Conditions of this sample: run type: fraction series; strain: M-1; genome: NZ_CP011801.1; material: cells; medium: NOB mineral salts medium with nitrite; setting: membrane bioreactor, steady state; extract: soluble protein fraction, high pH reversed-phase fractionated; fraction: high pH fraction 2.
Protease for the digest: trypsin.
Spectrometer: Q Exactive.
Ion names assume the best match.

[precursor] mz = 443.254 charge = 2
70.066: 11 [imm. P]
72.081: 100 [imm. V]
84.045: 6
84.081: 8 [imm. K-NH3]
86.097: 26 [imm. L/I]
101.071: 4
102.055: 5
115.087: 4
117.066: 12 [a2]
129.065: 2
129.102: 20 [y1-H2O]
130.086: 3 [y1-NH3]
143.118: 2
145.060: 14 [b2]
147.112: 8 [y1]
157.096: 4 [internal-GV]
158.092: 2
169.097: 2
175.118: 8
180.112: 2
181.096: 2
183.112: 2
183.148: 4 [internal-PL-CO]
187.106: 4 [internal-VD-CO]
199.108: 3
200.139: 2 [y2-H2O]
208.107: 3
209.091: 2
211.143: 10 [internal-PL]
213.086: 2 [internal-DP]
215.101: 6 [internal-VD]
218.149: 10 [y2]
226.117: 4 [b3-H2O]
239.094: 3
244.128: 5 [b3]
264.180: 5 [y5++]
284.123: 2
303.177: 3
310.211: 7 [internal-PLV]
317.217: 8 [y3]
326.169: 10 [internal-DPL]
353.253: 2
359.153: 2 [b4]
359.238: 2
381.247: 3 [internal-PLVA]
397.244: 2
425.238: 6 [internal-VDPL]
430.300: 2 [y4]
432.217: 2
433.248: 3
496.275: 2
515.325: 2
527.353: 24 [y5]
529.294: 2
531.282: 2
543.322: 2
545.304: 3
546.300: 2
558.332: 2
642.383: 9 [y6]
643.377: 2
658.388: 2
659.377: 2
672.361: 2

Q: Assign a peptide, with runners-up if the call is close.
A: SGVDPLVAK (99%)

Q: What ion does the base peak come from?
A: m/z 72.081 is assigned as imm. V, that is, the immonium ion of valine.